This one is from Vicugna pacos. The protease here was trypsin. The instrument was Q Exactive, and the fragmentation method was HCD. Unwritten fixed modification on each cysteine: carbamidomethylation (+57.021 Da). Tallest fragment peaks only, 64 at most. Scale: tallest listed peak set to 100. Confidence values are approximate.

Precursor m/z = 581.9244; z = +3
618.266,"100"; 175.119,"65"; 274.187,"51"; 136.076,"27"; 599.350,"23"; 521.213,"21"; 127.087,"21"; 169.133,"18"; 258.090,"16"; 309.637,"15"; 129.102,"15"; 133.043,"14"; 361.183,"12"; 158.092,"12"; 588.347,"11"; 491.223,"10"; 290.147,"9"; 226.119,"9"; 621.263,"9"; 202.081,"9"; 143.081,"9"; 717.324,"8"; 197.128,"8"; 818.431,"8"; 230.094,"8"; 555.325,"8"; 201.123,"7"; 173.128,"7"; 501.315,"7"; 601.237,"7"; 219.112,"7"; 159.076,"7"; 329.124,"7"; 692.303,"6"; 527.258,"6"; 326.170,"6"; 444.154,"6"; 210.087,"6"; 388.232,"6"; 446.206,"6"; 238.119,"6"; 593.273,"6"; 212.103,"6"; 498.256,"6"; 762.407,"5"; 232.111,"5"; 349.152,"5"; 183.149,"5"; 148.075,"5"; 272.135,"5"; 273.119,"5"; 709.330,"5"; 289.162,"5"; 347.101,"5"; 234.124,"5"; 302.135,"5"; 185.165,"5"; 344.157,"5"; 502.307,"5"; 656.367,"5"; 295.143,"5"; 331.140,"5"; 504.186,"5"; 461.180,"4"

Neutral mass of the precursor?
From (m/z − 1.00728) × 3 we get 1742.751 Da.

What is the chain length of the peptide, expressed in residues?
Number of residues: 16.

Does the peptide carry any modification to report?
No modification to report.

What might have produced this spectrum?
AASNFFAASCVPCADR, 99%

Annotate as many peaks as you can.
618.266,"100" [y5]; 175.119,"65" [y1]; 274.187,"51" [?]; 136.076,"27" [?]; 599.350,"23" [?]; 521.213,"21" [y4]; 127.087,"21" [?]; 169.133,"18" [int VP-28]; 258.090,"16" [int PC]; 309.637,"15" [y5^2]; 129.102,"15" [?]; 133.043,"14" [Imm-C(cam)]; 361.183,"12" [y3]; 158.092,"12" [y1-17]; 588.347,"11" [?]; 491.223,"10" [b5]; 290.147,"9" [y2]; 226.119,"9" [?]; 621.263,"9" [b6-17]; 202.081,"9" [int SN]; 143.081,"9" [b2]; 717.324,"8" [?]; 197.128,"8" [int VP]; 818.431,"8" [?]; 230.094,"8" [int PC-28]; 555.325,"8" [?]; 201.123,"7" [?]; 173.128,"7" [?]; 501.315,"7" [?]; 601.237,"7" [y5-17]; 219.112,"7" [int FA]; 159.076,"7" [int AS]; 329.124,"7" [?]; 692.303,"6" [b7-17]; 527.258,"6" [?]; 326.170,"6" [?]; 444.154,"6" [int PCAD]; 210.087,"6" [?]; 388.232,"6" [?]; 446.206,"6" [?]; 238.119,"6" [?]; 593.273,"6" [?]; 212.103,"6" [b3-18]; 498.256,"6" [?]; 762.407,"5" [?]; 232.111,"5" [?]; 349.152,"5" [int SNF]; 183.149,"5" [?]; 148.075,"5" [?]; 272.135,"5" [y2-18]; 273.119,"5" [y2-17]; 709.330,"5" [b7]; 289.162,"5" [?]; 347.101,"5" [int CAD]; 234.124,"5" [?]; 302.135,"5" [?]; 185.165,"5" [?]; 344.157,"5" [b4]; 502.307,"5" [?]; 656.367,"5" [?]; 295.143,"5" [int FF]; 331.140,"5" [int SNF-18]; 504.186,"5" [y4-17]; 461.180,"4" [?]

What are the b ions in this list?
b2, b4, b5 and b7.

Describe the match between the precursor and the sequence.
The m/z should be 581.9241 in theory, so the error is +0.5 ppm.